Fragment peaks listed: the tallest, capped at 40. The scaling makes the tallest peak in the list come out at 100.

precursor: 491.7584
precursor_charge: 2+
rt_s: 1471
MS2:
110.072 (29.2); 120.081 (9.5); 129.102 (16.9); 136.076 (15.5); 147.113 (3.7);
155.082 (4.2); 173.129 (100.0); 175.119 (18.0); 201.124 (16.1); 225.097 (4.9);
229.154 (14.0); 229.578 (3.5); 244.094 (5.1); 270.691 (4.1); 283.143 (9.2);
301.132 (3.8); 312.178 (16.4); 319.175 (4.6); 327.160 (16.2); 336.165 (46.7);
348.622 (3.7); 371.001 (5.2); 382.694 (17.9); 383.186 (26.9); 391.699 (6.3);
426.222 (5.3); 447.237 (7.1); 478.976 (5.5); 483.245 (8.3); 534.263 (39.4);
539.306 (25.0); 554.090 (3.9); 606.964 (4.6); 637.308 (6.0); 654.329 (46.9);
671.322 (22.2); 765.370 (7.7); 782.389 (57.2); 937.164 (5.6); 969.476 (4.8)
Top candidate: SIQDINHR (0.99)
Modifications: none
Bonds covered: 6 of 7
Neutral mass: 981.502 Da
Order not fixed by the main ion series: S1-I2
Matched peaks: 175.119: y1, 312.178: y2, 426.222: y3, 539.306: y4, 654.329: y5, 782.389: y6, 391.699: y6++, 201.124: b2, 637.308: y5-NH3, 765.370: y6-NH3, 382.694: y6-H2O++, 383.186: y6-NH3++, 173.129: a2, 483.245: precursor-NH3++, 244.094: internal-QD, 110.072: imm H

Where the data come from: Sample species: Homo sapiens. Peptides were fragmented with HCD.